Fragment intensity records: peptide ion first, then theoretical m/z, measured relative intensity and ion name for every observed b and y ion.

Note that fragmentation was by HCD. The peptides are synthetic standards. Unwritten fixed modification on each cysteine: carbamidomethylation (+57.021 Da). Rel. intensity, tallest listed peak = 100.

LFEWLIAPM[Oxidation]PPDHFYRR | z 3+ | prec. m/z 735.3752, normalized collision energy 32
175.119	19	y1
261.160	53	b2
389.709	3	y5²⁺
390.202	43	b3
447.222	2	y6²⁺
544.275	16	y8²⁺
576.282	24	b4
666.319	54	y10²⁺
689.366	11	b5
701.838	61	y11²⁺
758.380	100	y12²⁺
778.411	40	y5
802.450	2	b6
814.922	51	y13²⁺
907.962	38	y14²⁺
972.483	22	y15²⁺

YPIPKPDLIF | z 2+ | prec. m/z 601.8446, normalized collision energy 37
166.086	64	y1
261.123	100	b2
279.170	13	y2
374.207	16	b3
406.221	3	b7²⁺
462.763	5	b8²⁺
471.260	3	b4
599.355	3	b5
604.334	56	y5
732.429	12	y6
811.435	16	b7
829.482	91	y7
924.519	41	b8
942.566	17	y8
1037.603	6	b9
1039.619	4	y9

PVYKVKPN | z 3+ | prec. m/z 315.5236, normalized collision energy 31
133.061	9	y1
197.128	65	b2
230.114	100	y2
244.647	4	b4²⁺
293.190	7	y5²⁺
294.181	3	b5²⁺
358.208	33	y3
360.192	17	b3
374.721	12	y6²⁺
424.255	3	y7²⁺
457.277	21	y4
488.287	8	b4
585.372	26	y5
587.355	3	b5
748.435	7	y6

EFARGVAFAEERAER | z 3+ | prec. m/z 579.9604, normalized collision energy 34
175.119	45	y1
266.154	25	y4²⁺
277.118	10	b2
330.677	100	b6²⁺
375.199	20	y3
430.715	5	y7²⁺
504.257	15	b4
539.769	25	b10²⁺
589.302	10	y10²⁺
617.812	60	y11²⁺
660.346	10	b6
731.383	30	b7
782.381	20	b14²⁺
878.452	15	b8
949.489	10	b9
1078.532	20	b10

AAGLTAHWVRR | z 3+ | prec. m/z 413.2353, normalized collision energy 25
143.081	11	b2
175.119	3	y1
200.103	3	b3
377.217	2	y5²⁺
412.736	5	y6²⁺
463.259	22	y7²⁺
519.801	6	y8²⁺
548.312	100	y9²⁺
583.831	27	y10²⁺

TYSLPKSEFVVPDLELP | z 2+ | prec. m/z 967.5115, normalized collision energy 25
116.071	8	y1
229.155	15	y2
265.118	4	b2
352.150	3	b3
465.234	3	b4
576.800	3	b10²⁺
626.335	10	b11²⁺
683.361	22	y6
732.374	5	b13²⁺
782.429	4	y7
788.917	5	b14²⁺
853.438	17	b15²⁺
909.980	9	b16²⁺
1053.525	3	b9
1152.594	15	b10
1251.662	100	b11
1705.868	5	b15